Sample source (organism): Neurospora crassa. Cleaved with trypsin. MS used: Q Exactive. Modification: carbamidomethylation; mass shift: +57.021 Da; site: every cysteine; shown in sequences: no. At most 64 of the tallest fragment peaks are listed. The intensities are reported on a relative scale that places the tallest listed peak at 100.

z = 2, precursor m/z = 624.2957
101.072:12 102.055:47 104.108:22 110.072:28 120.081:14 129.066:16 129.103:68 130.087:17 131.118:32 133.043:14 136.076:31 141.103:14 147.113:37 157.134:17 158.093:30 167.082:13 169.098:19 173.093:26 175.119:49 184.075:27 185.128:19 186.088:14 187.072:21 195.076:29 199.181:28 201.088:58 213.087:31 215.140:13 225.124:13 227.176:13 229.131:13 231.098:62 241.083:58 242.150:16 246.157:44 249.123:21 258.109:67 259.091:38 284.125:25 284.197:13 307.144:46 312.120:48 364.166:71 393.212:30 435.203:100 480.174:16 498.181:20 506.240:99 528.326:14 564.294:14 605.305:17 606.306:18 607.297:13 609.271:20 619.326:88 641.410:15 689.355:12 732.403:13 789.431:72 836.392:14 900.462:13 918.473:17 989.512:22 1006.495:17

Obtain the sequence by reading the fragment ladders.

At charge 2+, a precursor m/z of 624.2957 gives a neutral mass of 1246.577 Da.

y series, read from the C-terminus, starting from water plus a proton (19.018):
y1 147.113: +128.095 = K
y2 307.144: +160.031 = C(+57.02)
y3 364.166: +57.022 = G
y4 435.203: +71.037 = A
y5 506.240: +71.037 = A
y6 619.326: +113.086 = L/I
y7 732.403: +113.077 = L/I
y8 789.431: +57.028 = G
y9 918.473: +129.042 = E
y10 989.512: +71.039 = A
Subtract the last y ion from the whole peptide (MH+): 258.07 = a mass that would fit E + E

That gives <258.07>AEGLLAAGCK; these steps do not settle the rest. Mass does not tell L from I, so L stands for either.

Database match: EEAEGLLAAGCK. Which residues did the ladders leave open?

The gap of 258.07 is EE, calculated 258.085.
Whole peptide: calculated 1246.586 Da, measured 1246.577.

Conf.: 90%
Peaks accounted for: int(AG-CO) = 101.072, a1 = 102.055, int(AG) = 129.066, y1-H2O = 129.103, y1-NH3 = 130.087, immonium C(cam) = 133.043, y1 = 147.113, int(LA-CO) = 157.134, int(EA-CO) = 173.093, int(LA) = 185.128, int(EG) = 187.072, int(LL-CO) = 199.181, int(EA) = 201.088, int(LL) = 227.176, a2 = 231.098, b2-H2O = 241.083, int(AEG) = 258.109, b2 = 259.091, int(GLL) = 284.197, y2 = 307.144, b3-H2O = 312.120, y3 = 364.166, y4 = 435.203, b5-H2O = 498.181, y5 = 506.240, y6 = 619.326, y7 = 732.403, y8 = 789.431, y9-H2O = 900.462, y9 = 918.473, y10 = 989.512